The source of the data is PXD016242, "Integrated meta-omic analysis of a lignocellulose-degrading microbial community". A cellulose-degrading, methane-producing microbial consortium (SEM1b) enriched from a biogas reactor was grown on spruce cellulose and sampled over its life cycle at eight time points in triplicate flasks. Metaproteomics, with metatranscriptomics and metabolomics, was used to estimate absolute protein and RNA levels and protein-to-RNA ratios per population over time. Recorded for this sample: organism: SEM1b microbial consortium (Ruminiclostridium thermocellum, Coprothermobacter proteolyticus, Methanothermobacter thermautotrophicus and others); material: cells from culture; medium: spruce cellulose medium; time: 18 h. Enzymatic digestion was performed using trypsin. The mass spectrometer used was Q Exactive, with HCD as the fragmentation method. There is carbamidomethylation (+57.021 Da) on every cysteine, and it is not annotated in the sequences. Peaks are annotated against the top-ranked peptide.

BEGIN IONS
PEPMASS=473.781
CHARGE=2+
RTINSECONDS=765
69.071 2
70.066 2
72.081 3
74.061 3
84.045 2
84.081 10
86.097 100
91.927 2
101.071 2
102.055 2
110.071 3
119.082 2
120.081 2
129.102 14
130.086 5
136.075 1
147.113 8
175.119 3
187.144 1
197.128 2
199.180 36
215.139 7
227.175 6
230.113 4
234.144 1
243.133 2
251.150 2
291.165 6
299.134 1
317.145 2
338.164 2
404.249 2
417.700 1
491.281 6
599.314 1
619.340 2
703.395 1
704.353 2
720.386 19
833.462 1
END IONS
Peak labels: y(1)+ 147.113; y(2)+ 234.144; y(3)+ 291.165; y(4)+ 404.249; y(5)+ 491.281; y(6)+ 619.340; y(7)+ 720.386; b(2)+ 227.175; y(1)-H2O+ 129.102; y(1)-NH3+ 130.086; a(2)+ 199.180; internal-IT-CO 187.144; internal-IT-H2O 197.128; internal-IT 215.139; internal-TQ 230.113; internal-TQS-H2O 299.134; internal-TQS 317.145; Imm-T 74.061; Imm-Q-NH3 84.045; Imm-K-NH3 84.081; Imm-L/I 86.097; Imm-Q 101.071
Proposed sequence: LITQSLGSK, 99%
Chemical formula: C41H75N11O14
Explained intensity: 88%
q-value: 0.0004
Taxon: Coprothermobacter proteolyticus
Residues whose order the peaks leave open: none